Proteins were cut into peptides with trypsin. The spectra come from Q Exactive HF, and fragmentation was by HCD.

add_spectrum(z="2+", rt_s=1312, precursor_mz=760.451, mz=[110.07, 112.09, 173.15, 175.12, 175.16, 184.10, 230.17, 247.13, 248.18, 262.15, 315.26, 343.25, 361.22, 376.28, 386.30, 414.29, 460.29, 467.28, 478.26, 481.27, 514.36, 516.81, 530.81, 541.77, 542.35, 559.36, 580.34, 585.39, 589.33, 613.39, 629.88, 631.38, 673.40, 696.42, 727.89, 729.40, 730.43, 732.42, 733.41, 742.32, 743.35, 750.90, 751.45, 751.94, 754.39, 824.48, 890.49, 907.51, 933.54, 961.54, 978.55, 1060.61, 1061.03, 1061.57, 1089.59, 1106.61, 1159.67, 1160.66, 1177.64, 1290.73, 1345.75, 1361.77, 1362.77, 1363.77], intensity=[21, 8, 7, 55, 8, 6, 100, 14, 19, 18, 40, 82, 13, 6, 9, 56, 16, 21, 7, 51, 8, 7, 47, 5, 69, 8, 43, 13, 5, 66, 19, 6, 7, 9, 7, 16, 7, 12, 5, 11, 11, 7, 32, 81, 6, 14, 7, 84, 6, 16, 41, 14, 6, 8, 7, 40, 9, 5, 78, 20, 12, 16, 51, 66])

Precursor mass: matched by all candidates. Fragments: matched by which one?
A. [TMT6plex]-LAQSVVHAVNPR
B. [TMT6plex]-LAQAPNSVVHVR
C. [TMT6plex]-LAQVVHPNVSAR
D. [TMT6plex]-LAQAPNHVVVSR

D

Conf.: almost certain
Matched peaks: imm H 110.07, imm R-NH3 112.09, y1 175.12, tag ion 230.17, y2 262.15, a1 315.26, b1 343.25, y3 361.22, a2 386.30, b2 414.29, y4 460.29, b7 2+ 481.27, a3 514.36, b8 2+ 530.81, b3 542.35, y5 559.36, b9 2+ 580.34, a4 585.39, y11 2+ 589.33, b4 613.39, b10 2+ 629.88, b11 2+ 673.40, y6 696.42, prec-H2O 2+ 751.45, prec-NH3 2+ 751.94, b6 824.48, y8-NH3 890.49, y8 907.51, a7 933.54, b7 961.54, y9 978.55, b8 1060.61, y10-NH3 1089.59, y10 1106.61, b9 1159.67, y11 1177.64